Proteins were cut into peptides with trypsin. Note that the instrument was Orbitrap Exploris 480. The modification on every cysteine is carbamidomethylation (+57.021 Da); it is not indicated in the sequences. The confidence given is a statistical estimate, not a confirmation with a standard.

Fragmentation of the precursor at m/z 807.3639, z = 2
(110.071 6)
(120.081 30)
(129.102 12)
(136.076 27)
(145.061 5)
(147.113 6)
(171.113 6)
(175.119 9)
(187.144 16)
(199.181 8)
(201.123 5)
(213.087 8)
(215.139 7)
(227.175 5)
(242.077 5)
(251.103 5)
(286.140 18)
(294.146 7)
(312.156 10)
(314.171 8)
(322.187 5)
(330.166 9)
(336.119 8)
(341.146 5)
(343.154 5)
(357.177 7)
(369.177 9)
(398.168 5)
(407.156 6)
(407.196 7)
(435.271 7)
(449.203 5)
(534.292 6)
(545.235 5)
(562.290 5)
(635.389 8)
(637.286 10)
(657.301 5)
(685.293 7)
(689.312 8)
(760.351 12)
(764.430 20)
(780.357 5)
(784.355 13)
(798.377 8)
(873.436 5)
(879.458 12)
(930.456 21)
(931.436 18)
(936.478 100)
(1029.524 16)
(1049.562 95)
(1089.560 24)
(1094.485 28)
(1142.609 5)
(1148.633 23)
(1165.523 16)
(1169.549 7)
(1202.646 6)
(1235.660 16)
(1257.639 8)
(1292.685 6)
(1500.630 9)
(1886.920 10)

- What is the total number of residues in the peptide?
  13 residues in total.

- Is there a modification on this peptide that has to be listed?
  Nope.

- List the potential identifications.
  IGDYAYFFTEMEK, high

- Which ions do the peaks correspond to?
  * 120.081 = immonium F
* 1094.485 = y8
* 136.076 = immonium Y
* 286.140 = b3
* 1165.523 = y9
* 784.355 = y6
* 129.102 = y1-H2O
* 637.286 = y5
* 1500.630 = y12
* 336.119 = int GDY
* 407.196 = y3
* 171.113 = b2
* 407.156 = int GDYA
* 147.113 = y1
* 398.168 = int YAY
* 449.203 = b4

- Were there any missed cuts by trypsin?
  The peptide contains none.

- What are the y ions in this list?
  y1, y3, y5, y6, y8, y9 and y12.

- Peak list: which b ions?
  b2, b3 and b4.

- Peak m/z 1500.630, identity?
  The m/z 1500.630 peak is y12, meaning the last 12 residues (GDYAYFFTEMEK), charge 1+.